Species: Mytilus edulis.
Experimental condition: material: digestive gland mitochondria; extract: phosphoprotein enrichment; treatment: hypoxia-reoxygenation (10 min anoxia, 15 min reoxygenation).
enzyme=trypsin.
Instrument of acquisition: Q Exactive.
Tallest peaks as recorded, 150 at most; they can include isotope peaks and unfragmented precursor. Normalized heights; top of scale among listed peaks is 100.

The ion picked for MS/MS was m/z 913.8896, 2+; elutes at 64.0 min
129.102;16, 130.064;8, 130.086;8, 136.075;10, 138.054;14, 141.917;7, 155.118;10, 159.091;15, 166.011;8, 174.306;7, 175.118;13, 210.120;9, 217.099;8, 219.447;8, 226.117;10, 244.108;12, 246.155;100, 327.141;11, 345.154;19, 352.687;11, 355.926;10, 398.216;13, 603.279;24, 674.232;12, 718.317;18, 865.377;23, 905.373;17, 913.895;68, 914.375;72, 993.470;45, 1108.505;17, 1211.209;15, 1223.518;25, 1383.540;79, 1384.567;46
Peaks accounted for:
- 246.16: y2
- 1383.54: y11
- 993.47: y8
- 1223.52: y10
- 603.28: y5
- 865.38: y7
- 345.15: b3
- 718.32: y6
- 905.37: p-NH3++
- 1108.51: y9
- 159.09: immonium W
- 175.12: y1
- 244.11: b2
- 327.14: b3-H2O
Candidate sequences:
1. WGTVC[Carbamidomethyl]DDKFDQNDAR, 0.99
PTMs: carbamidomethylation on C5
Explained intensity: 53%
Measured neutral mass: 1825.765 Da
Order not shown by the fragments: W1-G2, Q11-D13